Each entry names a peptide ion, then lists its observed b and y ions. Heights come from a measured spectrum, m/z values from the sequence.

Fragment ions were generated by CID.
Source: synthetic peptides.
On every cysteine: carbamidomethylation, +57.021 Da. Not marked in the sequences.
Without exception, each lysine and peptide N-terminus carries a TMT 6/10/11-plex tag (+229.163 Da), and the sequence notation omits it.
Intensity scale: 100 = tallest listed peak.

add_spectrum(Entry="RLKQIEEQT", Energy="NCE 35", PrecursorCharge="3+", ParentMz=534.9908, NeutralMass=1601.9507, mass=np.array([248.12, 386.27, 428.81, 492.84, 506.21, 549.38, 613.90, 678.42, 742.45]), ab=np.array([3, 3, 10, 21, 3, 17, 62, 100, 93]), label=["y2", "b1", "b3++", "b4++", "y4", "b5++", "b6++", "b7++", "b8++"])

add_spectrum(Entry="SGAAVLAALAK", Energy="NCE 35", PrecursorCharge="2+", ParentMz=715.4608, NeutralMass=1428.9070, mass=np.array([317.20, 374.22, 376.28, 445.26, 447.31, 516.30, 528.85, 560.40, 615.37, 631.43, 702.47, 728.45, 799.49, 815.56, 870.52, 914.62, 983.61, 985.66, 1054.65, 1056.70, 1113.72]), ab=np.array([9, 14, 53, 37, 58, 87, 1, 45, 100, 69, 64, 56, 69, 84, 69, 38, 44, 29, 25, 8, 15]), label=["b1", "b2", "y1", "b3", "y2", "b4", "y9++", "y3", "b5", "y4", "y5", "b6", "b7", "y6", "b8", "y7", "b9", "y8", "b10", "y9", "y10"])

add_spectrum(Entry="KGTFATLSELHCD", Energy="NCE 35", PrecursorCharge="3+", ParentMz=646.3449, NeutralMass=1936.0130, mass=np.array([294.08, 337.13, 373.25, 431.13, 437.19, 446.79, 482.31, 487.72, 523.23, 532.83, 544.22, 587.43, 589.37, 596.77, 632.89, 673.26, 675.80, 697.41, 745.50, 753.95, 760.29, 822.48, 873.38, 892.57, 1506.89]), ab=np.array([10, 1, 4, 10, 10, 3, 3, 1, 6, 9, 9, 7, 28, 10, 12, 4, 2, 100, 7, 84, 3, 14, 1, 2, 1]), label=["y2", "y5++", "b3++", "y3", "y7++", "b4++", "b5++", "y8++", "y9++", "b6++", "y4", "b1", "b7++", "y10++", "b8++", "y5", "y12++", "b9++", "b3", "b10++", "y6", "b11++", "y7", "b4", "b10"])

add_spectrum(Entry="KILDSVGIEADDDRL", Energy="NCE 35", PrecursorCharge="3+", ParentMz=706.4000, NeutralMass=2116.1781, mass=np.array([288.20, 350.76, 403.23, 407.30, 417.19, 464.82, 473.73, 502.24, 508.33, 518.26, 551.77, 557.87, 586.38, 587.43, 595.29, 633.28, 642.92, 742.96, 765.89, 800.47, 813.60, 833.36, 857.98, 915.50, 928.62, 946.45, 993.55, 1003.47, 1015.66, 1102.54, 1114.72, 1171.75, 1189.57, 1284.83, 1304.60]), ab=np.array([17, 6, 34, 4, 1, 75, 3, 3, 10, 19, 3, 15, 51, 21, 4, 14, 41, 16, 2, 45, 2, 7, 100, 37, 8, 3, 4, 13, 2, 2, 3, 4, 22, 1, 1]), label=["y2", "b2++", "y3", "b3++", "y7++", "b4++", "y8++", "y9++", "b5++", "y4", "y10++", "b6++", "b7++", "b1", "y11++", "y5", "b8++", "b10++", "y14++", "b11++", "b3", "y7", "b12++", "b13++", "b4", "y8", "b14++", "y9", "b5", "y10", "b6", "b7", "y11", "b8", "y12"])

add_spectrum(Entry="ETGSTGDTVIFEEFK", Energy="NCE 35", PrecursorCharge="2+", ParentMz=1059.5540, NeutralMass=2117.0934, mass=np.array([359.21, 376.28, 460.26, 517.28, 523.34, 604.31, 652.39, 705.36, 762.38, 781.43, 801.42, 829.93, 877.41, 880.45, 928.50, 978.46, 1041.58, 1077.53, 1140.65, 1190.61, 1241.70, 1337.68, 1356.72, 1413.75, 1466.72, 1514.79, 1595.76, 1601.83, 1658.85, 1742.83, 1759.90]), ab=np.array([8, 26, 11, 9, 25, 12, 28, 9, 8, 22, 3, 1, 100, 3, 68, 30, 75, 31, 21, 41, 78, 12, 6, 20, 16, 11, 15, 6, 11, 15, 13]), label=["b1", "y1", "b2", "b3", "y2", "b4", "y3", "b5", "b6", "y4", "y12++", "y13++", "b7", "y14++", "y5", "b8", "y6", "b9", "y7", "b10", "y8", "b11", "y9", "y10", "b12", "y11", "b13", "y12", "y13", "b14", "y14"])

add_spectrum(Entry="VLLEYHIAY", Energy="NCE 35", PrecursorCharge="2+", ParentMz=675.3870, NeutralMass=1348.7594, mass=np.array([492.79, 503.26, 549.33, 555.41, 584.85, 666.32, 684.45, 847.51, 984.57]), ab=np.array([100, 2, 76, 2, 81, 2, 14, 30, 7]), label=["b6++", "y4", "b7++", "b3", "b8++", "y5", "b4", "b5", "b6"])